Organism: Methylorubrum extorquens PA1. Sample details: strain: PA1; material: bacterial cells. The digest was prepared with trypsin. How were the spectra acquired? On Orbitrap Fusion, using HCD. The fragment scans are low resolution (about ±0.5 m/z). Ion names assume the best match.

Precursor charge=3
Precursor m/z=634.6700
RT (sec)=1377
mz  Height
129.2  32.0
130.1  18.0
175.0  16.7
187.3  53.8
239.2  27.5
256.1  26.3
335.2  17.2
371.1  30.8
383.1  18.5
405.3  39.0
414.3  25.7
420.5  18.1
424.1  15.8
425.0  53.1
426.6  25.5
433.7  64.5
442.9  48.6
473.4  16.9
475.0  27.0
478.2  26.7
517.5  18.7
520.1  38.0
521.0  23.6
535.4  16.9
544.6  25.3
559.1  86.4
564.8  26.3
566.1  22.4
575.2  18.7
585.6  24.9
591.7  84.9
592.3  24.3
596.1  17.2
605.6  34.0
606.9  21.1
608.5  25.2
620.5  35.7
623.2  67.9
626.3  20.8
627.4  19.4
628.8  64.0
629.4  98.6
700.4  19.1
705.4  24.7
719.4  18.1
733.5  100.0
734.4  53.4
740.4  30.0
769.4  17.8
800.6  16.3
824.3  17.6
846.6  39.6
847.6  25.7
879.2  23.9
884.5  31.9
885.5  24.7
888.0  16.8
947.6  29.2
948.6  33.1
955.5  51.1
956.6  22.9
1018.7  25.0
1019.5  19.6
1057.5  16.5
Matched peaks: {"239.2": "b2-NH3", "256.1": "b2", "414.3": "b8++", "426.6": "y12+++", "442.9": "b9++", "478.2": "b10++", "517.5": "y4 or y15+++", "585.6": "b12++", "608.5": "b6-H2O", "626.3": "b6", "733.5": "y6", "734.4": "y6 13C", "740.4": "b7", "846.6": "y7", "847.6": "y7 13C", "884.5": "b9", "947.6": "y8", "955.5": "b10", "956.6": "b10 13C", "1018.7": "y9", "1019.5": "y9 13C"}
Proposed peptide: VRPESGNSGATLSEKLEK
Confidence in the match: firm
Modified residues: none | Precursor mass error: +1.4 ppm | Intensity explained: 34% | Cleavages seen: 8 of 17 | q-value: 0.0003 | Stretches of unproven order: V1-R2, P3-G6, S13-K18